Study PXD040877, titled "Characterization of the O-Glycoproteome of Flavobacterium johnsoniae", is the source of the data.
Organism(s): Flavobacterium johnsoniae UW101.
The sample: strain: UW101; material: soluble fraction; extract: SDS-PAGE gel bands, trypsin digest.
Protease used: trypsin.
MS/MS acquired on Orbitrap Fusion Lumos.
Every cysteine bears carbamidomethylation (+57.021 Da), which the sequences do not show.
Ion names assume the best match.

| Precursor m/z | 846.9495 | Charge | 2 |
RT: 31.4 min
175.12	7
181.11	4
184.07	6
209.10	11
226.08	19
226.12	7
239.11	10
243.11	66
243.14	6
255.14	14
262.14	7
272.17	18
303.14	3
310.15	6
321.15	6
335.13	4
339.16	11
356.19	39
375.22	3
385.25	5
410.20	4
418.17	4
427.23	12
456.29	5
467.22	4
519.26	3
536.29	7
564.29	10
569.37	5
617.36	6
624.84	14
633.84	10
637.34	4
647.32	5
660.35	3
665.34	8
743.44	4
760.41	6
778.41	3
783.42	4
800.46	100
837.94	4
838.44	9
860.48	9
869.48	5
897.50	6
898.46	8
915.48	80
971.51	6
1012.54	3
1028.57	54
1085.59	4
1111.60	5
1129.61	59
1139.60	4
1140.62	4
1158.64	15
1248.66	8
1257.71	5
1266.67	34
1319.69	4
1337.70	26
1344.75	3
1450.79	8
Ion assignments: {"y1 +R": 175.12, "y2 +P": 272.17, "y3 +L": 385.25, "y4 +A": 456.29, "y5 +L": 569.37, "y7 +SS": 743.44, "y8 +G": 800.46, "y9 +N(+0.98)": 915.48, "y10 +L": 1028.57, "y11 +T": 1129.61, "y12 +H": 1266.67, "y12^2+": 633.84, "y13 +A": 1337.70, "y14 +L": 1450.79, "b2 +NQ": 243.11, "b3 +L": 356.19, "b4 +A": 427.23, "b5 +H": 564.29, "b6 +T": 665.34, "b7 +L": 778.41, "y2-NH3": 255.14, "y9-NH3": 898.46, "y11-H2O": 1111.60, "y12-H2O": 1248.66, "y12-H2O^2+": 624.84, "y13-H2O": 1319.69, "y13-H2O^2+": 660.35, "b2-NH3": 226.08, "b3-NH3": 339.16, "b4-NH3": 410.20, "b6-H2O": 647.32, "b7-H2O": 760.41, "b9-NH3^2+": 467.22, "a5": 536.29, "a6": 637.34, "precursor-H2O^2+": 837.94, "precursor-NH3^2+": 838.44, "internal AH-CO": 181.11, "internal AH": 209.10, "internal HT": 239.11, "internal AHT": 310.15}
First choice: NQLAHTLN(+0.98)GSSLALPR (99%)
Mods: deamidation on N8
Formula: C72H121N23O24
Monoisotopic mass: 1691.8955 Da
Precursor error: -6.5 ppm
Bond coverage: 13 of 15
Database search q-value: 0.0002
Source protein: Serine--tRNA ligase (Fjoh_0847, A5FLP7)
Neutral mass: 1691.884 Da